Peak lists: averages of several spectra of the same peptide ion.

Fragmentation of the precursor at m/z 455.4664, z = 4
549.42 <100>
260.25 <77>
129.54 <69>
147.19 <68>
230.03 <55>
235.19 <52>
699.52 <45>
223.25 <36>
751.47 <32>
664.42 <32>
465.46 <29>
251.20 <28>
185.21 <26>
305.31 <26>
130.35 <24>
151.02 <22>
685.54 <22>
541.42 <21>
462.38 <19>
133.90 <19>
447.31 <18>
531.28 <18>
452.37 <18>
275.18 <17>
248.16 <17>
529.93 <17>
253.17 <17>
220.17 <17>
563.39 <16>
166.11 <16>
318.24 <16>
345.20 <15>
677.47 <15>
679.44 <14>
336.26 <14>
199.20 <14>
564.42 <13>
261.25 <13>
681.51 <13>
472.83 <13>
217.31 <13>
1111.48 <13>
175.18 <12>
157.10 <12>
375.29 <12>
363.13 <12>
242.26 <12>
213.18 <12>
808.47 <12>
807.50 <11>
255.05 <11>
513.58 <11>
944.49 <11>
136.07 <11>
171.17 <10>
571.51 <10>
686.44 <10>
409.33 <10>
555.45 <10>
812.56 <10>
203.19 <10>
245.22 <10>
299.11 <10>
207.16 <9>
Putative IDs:
1. TPHISAMHHDETSDLK	0.99
Monoisotopic mass: 1817.8366 Da | Backbone bonds with an ion: 10 of 15 | Residues whose order the peaks leave open: T1-P2, I4-M7, D10-E11
Fragment matches: 147.19 = y1, 260.25 = y2, 375.29 = y3, 462.38 = y4, 563.39 = y5, 807.50 = y7, 944.49 = y8, 472.83 = y8(2+), 541.42 = y9(2+), 199.20 = b2, 336.26 = b3, 679.44 = b12(2+), 242.26 = y2-H2O, 318.24 = b3-H2O, 555.45 = b10-H2O(2+), 171.17 = a2

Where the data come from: Derived from Zea mays. These are HCD spectra. The fragment scans are low resolution (about ±0.5 m/z).